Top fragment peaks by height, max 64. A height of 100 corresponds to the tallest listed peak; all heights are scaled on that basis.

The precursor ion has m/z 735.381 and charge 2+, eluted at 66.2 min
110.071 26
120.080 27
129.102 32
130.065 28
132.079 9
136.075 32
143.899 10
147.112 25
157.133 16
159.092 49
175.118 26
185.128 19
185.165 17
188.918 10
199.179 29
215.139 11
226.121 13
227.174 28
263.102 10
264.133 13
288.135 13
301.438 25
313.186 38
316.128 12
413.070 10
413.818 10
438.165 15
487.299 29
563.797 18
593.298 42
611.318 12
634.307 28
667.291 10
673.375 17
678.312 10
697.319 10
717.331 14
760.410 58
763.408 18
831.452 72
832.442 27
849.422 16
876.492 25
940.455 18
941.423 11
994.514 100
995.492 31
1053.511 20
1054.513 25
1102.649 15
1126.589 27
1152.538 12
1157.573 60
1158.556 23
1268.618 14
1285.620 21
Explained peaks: [(175.118, "y1 +R"), (487.299, "y4 +AQL"), (673.375, "y5 +W"), (760.410, "y6 +S"), (831.452, "y7 +A"), (994.514, "y8 +Y"), (1157.573, "y9 +Y"), (1285.620, "y10 +Q"), (185.128, "b2 +LA"), (313.186, "b3 +Q"), (1054.513, "b9"), (1268.618, "y10-NH3"), (634.307, "y10-H2O++"), (157.133, "a2"), (136.075, "Imm-Y"), (159.092, "Imm-W")]
Shortlist: {"LAQYYASWAQLR": "secure"}
Backbone bonds with an ion: 9 of 11
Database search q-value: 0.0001
Source protein: Aldehyde dehydrogenase 16 family, member A1 (aldh16a1, F1QGP1)
Residues: 136-147
Species: Danio rerio
Neutral mass: 1468.747 Da
Residues the ladder does not order: L1-A2, Q10-L11

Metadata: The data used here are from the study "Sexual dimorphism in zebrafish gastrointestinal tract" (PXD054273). The sample was prepared from Danio rerio. The sample: material: gastrointestinal tract. Digestion enzyme: trypsin. Which instrument and fragmentation? Q Exactive HF and HCD.